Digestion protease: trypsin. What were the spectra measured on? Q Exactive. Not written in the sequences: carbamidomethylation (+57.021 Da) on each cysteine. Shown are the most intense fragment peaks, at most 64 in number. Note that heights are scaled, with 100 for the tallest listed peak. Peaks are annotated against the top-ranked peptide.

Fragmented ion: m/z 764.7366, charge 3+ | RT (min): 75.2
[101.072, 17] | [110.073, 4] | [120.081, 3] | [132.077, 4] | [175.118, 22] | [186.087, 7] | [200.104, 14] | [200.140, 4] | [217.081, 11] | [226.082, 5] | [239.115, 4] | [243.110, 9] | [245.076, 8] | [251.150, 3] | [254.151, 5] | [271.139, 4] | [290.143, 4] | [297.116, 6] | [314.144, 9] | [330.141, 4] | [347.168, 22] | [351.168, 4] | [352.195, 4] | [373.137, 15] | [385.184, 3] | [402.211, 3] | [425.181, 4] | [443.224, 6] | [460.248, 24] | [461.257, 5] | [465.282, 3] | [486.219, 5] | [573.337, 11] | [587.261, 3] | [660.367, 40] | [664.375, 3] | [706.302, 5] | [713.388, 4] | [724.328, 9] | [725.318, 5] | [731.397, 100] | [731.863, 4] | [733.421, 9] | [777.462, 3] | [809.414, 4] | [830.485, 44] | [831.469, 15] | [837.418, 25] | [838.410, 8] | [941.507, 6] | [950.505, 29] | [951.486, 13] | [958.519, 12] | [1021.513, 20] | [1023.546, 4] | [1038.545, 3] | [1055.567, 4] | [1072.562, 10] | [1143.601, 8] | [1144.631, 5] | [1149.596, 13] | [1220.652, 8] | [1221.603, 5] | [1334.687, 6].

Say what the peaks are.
[(101.072, "immonium Q"), (110.073, "immonium H"), (175.118, "y1+"), (186.087, "internal-AN"), (200.104, "internal-AQ"), (217.081, "a2+"), (239.115, "internal-TH"), (243.110, "internal-NQ"), (245.076, "b2+"), (251.150, "internal-HL"), (271.139, "internal-AQA"), (290.143, "y2+"), (314.144, "internal-QAN"), (330.141, "y3-NH3+"), (347.168, "y3+"), (352.195, "internal-ITH"), (373.137, "b3+"), (385.184, "internal-AQAN"), (443.224, "y4-NH3+"), (460.248, "y4+"), (465.282, "internal-ITHL"), (486.219, "b4+"), (573.337, "y5+"), (587.261, "b5+"), (660.367, "y6+"), (706.302, "b6-H2O+"), (713.388, "y7-H2O+"), (724.328, "b6+"), (731.397, "y7+"), (731.863, "b13++"), (809.414, "a7+"), (830.485, "y8+"), (837.418, "b7+"), (941.507, "y9-NH3+"), (950.505, "b8+"), (958.519, "y9+"), (1021.513, "b9+"), (1055.567, "y10-NH3+"), (1072.562, "y10+"), (1143.601, "y11+"), (1149.596, "b10+"), (1334.687, "b12+")]

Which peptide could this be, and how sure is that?
DEQITHLLAQANQVASILGDR
Est. probability: 99%

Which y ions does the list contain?
y1, y2, y3, y4, y5, y6, y7, y8, y9, y10 and y11.

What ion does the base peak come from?
m/z: 731.397 | Ion: y7+ | Description: the last 7 residues (ASILGDR), charge 1+